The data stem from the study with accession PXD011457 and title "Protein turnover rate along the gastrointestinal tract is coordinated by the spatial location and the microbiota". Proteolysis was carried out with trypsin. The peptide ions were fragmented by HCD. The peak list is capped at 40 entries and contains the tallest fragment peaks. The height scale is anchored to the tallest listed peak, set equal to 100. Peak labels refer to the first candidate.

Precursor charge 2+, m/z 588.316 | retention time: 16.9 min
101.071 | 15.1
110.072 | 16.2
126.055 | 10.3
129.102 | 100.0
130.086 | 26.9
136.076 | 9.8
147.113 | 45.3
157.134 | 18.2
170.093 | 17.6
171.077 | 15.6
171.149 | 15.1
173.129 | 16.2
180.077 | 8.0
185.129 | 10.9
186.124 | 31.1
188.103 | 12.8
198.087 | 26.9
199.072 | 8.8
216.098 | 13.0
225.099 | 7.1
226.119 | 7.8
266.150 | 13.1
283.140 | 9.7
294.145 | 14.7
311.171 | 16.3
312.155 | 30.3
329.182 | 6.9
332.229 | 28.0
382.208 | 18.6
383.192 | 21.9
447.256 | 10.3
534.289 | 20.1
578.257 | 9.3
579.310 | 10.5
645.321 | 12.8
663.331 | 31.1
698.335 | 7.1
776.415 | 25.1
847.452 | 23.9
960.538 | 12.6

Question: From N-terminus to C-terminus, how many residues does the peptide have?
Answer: Residue count: 11.

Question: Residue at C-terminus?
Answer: That is lysine (K).

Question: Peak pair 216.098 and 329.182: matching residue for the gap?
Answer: Spacing 113.084 -> leucine or isoleucine (L/I), residue mass 113.084.

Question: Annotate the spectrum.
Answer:
- a1, 101.071
- y1-H2O, 129.102
- y1-NH3, 130.086
- y1, 147.113
- int. LA-CO, 157.134
- int. LA, 185.129
- int. GK, 186.124
- a2, 188.103
- b2-H2O, 198.087
- b2-NH3, 199.072
- b2, 216.098
- b3-H2O, 311.171
- b3-NH3, 312.155
- b3, 329.182
- y3, 332.229
- b4-H2O, 382.208
- b4-NH3, 383.192
- y4, 447.256
- y5, 534.289
- precursor-H2O(2+), 579.310
- y6-H2O, 645.321
- y6, 663.331
- y7, 776.415
- y8, 847.452
- y9, 960.538

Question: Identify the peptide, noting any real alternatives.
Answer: QSLAIESDGKK (confidence 99%)

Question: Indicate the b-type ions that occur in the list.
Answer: b2 and b3.

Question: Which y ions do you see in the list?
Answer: y1, y3, y4, y5, y6, y7, y8 and y9.